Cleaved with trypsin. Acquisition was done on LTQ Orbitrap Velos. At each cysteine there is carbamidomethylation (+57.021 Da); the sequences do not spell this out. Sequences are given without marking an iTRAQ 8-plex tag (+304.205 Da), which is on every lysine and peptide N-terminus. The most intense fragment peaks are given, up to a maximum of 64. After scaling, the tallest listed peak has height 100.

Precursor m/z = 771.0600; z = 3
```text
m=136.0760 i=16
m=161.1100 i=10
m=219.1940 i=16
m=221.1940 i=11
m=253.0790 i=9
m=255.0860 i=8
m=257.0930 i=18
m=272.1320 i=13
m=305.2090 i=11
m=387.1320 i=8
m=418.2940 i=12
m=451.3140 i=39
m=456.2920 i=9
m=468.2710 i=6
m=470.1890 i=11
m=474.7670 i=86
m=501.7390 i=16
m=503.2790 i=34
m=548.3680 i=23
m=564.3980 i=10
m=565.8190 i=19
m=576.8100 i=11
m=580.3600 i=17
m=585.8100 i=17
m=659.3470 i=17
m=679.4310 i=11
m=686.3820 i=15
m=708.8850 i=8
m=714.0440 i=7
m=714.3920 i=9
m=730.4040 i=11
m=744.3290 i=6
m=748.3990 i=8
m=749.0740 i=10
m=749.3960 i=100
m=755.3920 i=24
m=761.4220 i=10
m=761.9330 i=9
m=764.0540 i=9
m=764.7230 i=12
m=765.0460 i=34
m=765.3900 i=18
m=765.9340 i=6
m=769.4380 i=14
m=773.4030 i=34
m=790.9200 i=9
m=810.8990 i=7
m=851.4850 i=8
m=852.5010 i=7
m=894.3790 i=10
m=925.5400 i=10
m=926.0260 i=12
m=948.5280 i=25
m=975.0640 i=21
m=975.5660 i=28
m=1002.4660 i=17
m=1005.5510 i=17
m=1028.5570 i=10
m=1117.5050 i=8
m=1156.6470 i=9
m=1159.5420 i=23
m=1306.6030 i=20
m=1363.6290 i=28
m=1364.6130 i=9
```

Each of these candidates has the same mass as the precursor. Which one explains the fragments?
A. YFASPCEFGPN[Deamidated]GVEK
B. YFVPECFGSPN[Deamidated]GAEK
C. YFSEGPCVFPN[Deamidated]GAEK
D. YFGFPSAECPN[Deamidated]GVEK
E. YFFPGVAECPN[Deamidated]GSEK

A fits best.

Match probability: 0.95
Annotated peaks: y6(2+) = 474.7670 | y1 = 451.3140 | b4 = 773.4030 | y7(2+) = 503.2790 | p-H2O(3+) = 765.0460 | b9 = 1363.6290 | y6 = 948.5280 | b4-H2O = 755.3920 | b7 = 1159.5420 | b8 = 1306.6030 | p-NH3(3+) = 765.3900 | y7 = 1005.5510 | y2 = 580.3600 | immonium Y = 136.0760 | b3 = 686.3820 | y8(2+) = 576.8100 | y3 = 679.4310 | PCE internal = 387.1320 | y5 = 851.4850 | b1 = 468.2710